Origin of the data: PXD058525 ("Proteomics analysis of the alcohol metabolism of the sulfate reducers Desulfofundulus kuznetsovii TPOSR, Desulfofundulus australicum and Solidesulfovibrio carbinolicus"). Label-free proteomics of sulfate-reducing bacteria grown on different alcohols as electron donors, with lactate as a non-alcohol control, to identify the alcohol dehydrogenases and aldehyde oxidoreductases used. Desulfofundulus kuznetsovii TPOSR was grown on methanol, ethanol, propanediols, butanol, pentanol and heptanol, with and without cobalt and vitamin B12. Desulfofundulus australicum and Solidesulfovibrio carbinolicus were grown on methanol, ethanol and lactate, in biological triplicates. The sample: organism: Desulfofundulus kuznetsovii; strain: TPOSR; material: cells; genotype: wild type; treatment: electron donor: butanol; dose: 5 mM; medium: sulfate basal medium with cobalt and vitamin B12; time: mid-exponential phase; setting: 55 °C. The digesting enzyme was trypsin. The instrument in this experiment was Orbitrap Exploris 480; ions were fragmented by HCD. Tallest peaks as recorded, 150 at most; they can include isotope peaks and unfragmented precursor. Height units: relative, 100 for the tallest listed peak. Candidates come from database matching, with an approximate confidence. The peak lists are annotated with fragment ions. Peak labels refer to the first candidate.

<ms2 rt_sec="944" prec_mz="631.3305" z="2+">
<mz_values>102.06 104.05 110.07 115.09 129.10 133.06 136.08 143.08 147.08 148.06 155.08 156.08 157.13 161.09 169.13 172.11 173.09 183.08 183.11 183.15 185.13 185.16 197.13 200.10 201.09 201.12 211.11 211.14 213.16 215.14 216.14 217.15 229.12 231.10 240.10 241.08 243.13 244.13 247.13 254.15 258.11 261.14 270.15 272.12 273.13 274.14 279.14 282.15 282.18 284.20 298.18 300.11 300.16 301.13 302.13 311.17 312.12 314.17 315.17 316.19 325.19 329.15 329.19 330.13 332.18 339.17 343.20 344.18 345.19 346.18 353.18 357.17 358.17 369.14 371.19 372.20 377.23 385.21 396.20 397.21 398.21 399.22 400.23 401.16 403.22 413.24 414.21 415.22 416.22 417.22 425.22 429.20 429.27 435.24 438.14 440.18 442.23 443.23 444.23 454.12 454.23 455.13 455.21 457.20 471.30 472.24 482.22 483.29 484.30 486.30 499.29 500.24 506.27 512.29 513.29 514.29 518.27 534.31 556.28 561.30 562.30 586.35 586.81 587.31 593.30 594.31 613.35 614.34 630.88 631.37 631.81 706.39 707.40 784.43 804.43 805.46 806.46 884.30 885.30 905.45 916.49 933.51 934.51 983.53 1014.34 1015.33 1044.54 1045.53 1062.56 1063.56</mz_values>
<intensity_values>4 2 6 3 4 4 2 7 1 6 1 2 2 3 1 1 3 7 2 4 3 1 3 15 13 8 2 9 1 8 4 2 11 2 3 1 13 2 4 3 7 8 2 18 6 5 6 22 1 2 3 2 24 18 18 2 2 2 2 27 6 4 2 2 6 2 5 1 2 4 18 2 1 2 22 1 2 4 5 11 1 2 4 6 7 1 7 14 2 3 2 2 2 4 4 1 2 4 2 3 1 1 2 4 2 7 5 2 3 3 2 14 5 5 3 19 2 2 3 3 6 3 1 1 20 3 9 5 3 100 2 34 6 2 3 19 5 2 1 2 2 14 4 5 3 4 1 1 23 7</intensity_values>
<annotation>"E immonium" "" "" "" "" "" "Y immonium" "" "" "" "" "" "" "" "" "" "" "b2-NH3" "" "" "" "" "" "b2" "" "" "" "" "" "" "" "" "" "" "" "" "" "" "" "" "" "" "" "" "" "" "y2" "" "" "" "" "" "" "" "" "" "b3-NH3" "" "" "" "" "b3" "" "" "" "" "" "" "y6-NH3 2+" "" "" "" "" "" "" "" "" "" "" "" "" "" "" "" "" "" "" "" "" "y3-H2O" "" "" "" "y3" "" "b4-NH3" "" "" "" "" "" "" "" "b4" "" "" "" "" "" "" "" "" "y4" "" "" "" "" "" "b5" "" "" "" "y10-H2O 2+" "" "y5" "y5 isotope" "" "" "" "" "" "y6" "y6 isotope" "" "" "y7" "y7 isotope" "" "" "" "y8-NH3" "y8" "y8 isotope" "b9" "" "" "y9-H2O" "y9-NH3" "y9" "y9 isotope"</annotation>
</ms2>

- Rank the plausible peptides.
  AQEQVLSARPY
Reliability: firm, 99%

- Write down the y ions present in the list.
  y2, y3, y4, y5, y6, y7, y8 and y9.

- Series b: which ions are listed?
  b2, b3, b4, b5 and b9.

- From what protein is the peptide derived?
  ATP synthase gamma chain (atpG, A0A1M4YIG6, Desulfofundulus australicus), residues 35 to 45; the same sequence is also encoded elsewhere (other genes: 1).